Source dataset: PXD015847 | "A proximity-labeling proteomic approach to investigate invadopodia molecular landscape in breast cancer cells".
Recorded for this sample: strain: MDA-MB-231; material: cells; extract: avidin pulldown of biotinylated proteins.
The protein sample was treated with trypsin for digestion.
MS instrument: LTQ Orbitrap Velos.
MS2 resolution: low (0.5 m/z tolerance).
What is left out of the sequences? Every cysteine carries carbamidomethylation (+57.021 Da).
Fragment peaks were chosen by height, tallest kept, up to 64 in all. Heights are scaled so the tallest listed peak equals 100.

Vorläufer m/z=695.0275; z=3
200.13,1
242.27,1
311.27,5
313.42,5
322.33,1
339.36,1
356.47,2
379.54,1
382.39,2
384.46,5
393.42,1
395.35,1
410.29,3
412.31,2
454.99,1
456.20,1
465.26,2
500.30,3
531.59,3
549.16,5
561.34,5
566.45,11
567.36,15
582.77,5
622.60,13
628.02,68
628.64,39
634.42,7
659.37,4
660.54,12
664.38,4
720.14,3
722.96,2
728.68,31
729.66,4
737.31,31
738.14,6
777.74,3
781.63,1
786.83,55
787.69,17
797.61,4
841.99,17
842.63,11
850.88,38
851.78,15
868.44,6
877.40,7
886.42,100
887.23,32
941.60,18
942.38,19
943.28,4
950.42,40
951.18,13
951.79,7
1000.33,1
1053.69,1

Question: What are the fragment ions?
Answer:
660.54	y5
797.61	y6 +H
737.31	y11 2+
786.83	y12 2+ +V
850.88	y13 2+ +Q
567.36	y13 3+
886.42	y14 2+ +A
950.42	y15 2+ +Q
313.42	b3 +ALQ

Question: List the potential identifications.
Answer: ALQAQVQYQQQHEQQKK 99%

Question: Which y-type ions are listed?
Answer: y5, y6, y11, y12, y13, y14 and y15.

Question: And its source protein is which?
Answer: Spindle assembly abnormal protein 6 homolog (SASS6, Q6UVJ0), residues 221 to 237.

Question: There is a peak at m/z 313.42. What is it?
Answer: m/z: 313.42 | Ion: b3 | Description: the first 3 residues (ALQ), charge 1+